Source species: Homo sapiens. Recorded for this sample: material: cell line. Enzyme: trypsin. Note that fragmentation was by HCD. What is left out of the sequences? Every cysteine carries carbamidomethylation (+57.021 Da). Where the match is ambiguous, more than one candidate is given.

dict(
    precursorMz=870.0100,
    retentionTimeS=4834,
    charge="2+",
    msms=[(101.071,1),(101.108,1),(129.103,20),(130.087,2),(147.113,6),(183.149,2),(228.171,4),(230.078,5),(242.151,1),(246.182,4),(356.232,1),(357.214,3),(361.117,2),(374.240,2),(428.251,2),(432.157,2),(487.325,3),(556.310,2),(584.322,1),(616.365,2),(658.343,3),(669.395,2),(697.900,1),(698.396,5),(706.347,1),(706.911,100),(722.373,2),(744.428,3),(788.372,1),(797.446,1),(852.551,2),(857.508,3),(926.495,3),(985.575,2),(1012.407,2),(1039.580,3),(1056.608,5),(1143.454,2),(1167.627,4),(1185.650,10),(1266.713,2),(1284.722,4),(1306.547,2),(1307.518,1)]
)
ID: [Acetyl]-RKKVEAQLQELQVK - near certain, 99%
PTMs: acetylation on the N-terminus
Protein: Myosin-9 (MYH9, P35579)
Neutral mass: 1738.005 Da
Order taken from the database: R1-K2
Labelled peaks: 147.11 = y(1); 246.18 = y(2); 374.24 = y(3); 487.33 = y(4); 616.37 = y(5); 744.43 = y(6); 857.51 = y(7); 985.58 = y(8); 1056.61 = y(9); 1185.65 = y(10); 1284.72 = y(11); 706.91 = y(12)++; 129.10 = y(1)-H2O; 130.09 = y(1)-NH3; 228.17 = y(2)-H2O; 356.23 = y(3)-H2O; 357.21 = y(3)-NH3; 1039.58 = y(9)-NH3; 584.32 = y(10)-H2O++; 1266.71 = y(11)-H2O; 697.90 = y(12)-H2O++; 698.40 = y(12)-NH3++; 242.15 = internal QL; 428.25 = internal KVEA; 101.07 = immonium Q; 101.11 = immonium K